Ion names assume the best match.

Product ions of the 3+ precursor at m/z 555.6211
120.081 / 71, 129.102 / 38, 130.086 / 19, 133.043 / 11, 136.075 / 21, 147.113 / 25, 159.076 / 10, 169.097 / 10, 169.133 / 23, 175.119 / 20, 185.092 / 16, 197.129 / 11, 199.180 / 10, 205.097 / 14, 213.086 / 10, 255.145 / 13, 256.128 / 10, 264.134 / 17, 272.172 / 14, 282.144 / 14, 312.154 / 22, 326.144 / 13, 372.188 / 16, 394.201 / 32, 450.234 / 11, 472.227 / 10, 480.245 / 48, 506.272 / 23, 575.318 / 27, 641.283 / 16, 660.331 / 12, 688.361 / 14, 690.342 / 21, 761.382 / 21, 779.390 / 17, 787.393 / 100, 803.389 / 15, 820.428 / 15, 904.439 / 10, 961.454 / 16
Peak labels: {"y_1+ +K": 147.11, "y_5+": 575.32, "y_6+ +D": 690.34, "y_7+ +P": 787.39, "y_7++": 394.20, "b_2+ +PV": 197.13, "b_3+ +D": 312.15, "b_5+ +PA": 480.25, "b_8+ +PTT": 779.39, "y_1-H2O+": 129.10, "y_1-NH3+": 130.09, "b_7-H2O+": 660.33, "b_8-H2O+": 761.38, "a_2+": 169.13, "int. PA": 169.10, "int. DP-CO": 185.09, "int. DP": 213.09, "int. ENK": 372.19}
Interpretation: PVDPAPTTVPDGENKK, 0.99
Formula: C72H117N19O26; Theoretical neutral mass: 1663.8417 Da; Mass error: -0.1 ppm; Intensity explained: 56%; Protein match: Thioredoxin-related transmembrane protein 2 (Tmx2, Q9D710); Protein's organism: Mus musculus; Observed mass: 1663.841 Da

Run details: Sample source (organism): Mus musculus. Sample details: genotype: wild type. For digestion, trypsin was used. These are HCD spectra acquired on Q Exactive Plus.